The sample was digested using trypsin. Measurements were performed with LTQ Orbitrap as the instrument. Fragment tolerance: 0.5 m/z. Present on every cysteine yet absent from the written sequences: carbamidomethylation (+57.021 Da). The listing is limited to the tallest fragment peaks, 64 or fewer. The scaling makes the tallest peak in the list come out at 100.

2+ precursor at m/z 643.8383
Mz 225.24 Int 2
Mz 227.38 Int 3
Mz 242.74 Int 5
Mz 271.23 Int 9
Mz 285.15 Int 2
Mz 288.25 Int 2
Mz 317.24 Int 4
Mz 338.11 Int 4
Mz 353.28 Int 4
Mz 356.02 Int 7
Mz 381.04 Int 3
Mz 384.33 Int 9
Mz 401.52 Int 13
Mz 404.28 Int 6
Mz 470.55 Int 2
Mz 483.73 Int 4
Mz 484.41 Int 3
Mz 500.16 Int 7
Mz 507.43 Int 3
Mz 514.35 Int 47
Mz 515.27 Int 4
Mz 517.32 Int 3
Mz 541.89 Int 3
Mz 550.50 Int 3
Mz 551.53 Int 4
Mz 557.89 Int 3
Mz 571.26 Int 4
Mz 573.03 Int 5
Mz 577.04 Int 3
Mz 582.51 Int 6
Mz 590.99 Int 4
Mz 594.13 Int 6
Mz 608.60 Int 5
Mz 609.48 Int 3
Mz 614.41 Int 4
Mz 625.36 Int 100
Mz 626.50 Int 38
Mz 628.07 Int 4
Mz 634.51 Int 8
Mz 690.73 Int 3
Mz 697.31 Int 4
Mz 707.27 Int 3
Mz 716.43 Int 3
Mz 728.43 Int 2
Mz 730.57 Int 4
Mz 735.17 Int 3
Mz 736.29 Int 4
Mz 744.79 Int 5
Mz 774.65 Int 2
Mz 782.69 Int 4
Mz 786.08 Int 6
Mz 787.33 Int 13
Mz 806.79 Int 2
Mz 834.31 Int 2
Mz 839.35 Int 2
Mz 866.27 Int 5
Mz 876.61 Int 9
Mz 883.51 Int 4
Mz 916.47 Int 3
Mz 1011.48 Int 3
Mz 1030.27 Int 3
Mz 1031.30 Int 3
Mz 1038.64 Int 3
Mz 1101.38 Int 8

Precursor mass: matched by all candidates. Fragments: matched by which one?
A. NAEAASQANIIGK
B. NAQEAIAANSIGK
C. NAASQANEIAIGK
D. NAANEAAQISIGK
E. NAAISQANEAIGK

Answer D: NAANEAAQISIGK. How many b and y ions match? 3 for A, 6 for B, 6 for C, 12 for D and 5 for E.

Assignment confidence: 0.99
Matched peaks:
| m/z | ion |
|---|---|
| 625.36 | b_7-NH3 |
| 626.50 | b_7-NH3 13C |
| 787.33 | y_8 |
| 634.51 | prec-H2O++ |
| 500.16 | b_5 |
| 404.28 | y_4 |
| 866.27 | b_9-NH3 |
| 883.51 | b_9 |
| 317.24 | y_3 |
| 571.26 | b_6 |
| 716.43 | y_7 |
| 916.47 | y_9 |
| 517.32 | y_5 |